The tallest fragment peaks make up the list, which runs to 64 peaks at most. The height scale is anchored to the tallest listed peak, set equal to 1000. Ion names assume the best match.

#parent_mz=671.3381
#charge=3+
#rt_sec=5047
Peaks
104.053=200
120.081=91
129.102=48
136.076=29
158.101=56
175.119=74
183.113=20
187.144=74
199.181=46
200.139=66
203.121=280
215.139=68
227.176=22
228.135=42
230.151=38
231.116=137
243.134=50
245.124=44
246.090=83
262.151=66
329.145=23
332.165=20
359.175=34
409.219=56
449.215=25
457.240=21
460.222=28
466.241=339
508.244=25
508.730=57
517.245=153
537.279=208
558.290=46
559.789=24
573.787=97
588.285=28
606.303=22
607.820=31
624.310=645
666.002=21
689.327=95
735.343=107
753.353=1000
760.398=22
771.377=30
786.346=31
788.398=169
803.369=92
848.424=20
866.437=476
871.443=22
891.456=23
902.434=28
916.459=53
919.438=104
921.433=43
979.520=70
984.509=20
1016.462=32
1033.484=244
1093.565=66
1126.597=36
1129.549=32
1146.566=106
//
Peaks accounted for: 175.12 -> y1, 262.15 -> y2, 409.22 -> y3, 466.24 -> y4, 537.28 -> y5, 624.31 -> y6, 753.35 -> y7, 866.44 -> y8, 979.52 -> y9, 1093.57 -> y10, 231.12 -> b2, 332.17 -> b3, 689.33 -> b6, 788.40 -> b7, 919.44 -> b8, 460.22 -> b8++, 1033.48 -> b9, 517.25 -> b9++, 1146.57 -> b10, 573.79 -> b10++, 245.12 -> y2-NH3, 449.22 -> y4-NH3, 606.30 -> y6-H2O, 735.34 -> y7-H2O, 848.42 -> y8-H2O, 771.38 -> b7-NH3, 1016.46 -> b9-NH3, 508.24 -> b9-H2O++, 508.73 -> b9-NH3++, 1129.55 -> b10-NH3, 203.12 -> a2, 760.40 -> a7, 199.18 -> internal LL-CO, 200.14 -> internal NL-CO, 215.14 -> internal LE-CO, 227.18 -> internal LL, 228.14 -> internal NL, 230.15 -> internal TK, 243.13 -> internal LE, 246.09 -> internal MN, 329.15 -> internal NDV, 359.18 -> internal MNL, 457.24 -> internal KNDV, 104.05 -> M immonium, 120.08 -> F immonium
Putative IDs:
1. MVTKNDVMNLLESAGFSR (0.99)
Modifications: none; Chemical formula: C85H142N24O28S2; Intensity explained: 89%; Backbone bonds with an ion: 14 of 17; Source protein: Structural maintenance of chromosomes protein 3 (SMC3, Q9UQE7); Residues: 115-132; Precursor neutral mass: 2010.992 Da; Residues whose order the peaks leave open: M1-V2, K4-D6

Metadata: Organism(s): Homo sapiens. Experimental condition: extract: whole proteome; method: triplex SILAC (light/medium/heavy), basic reversed-phase fractionation, Q Exactive; silac mix: light DMSO, medium lenalidomide 1 uM, heavy lenalidomide 10 uM; fraction: 07. Proteolytic enzyme: trypsin. Fragmentation: HCD.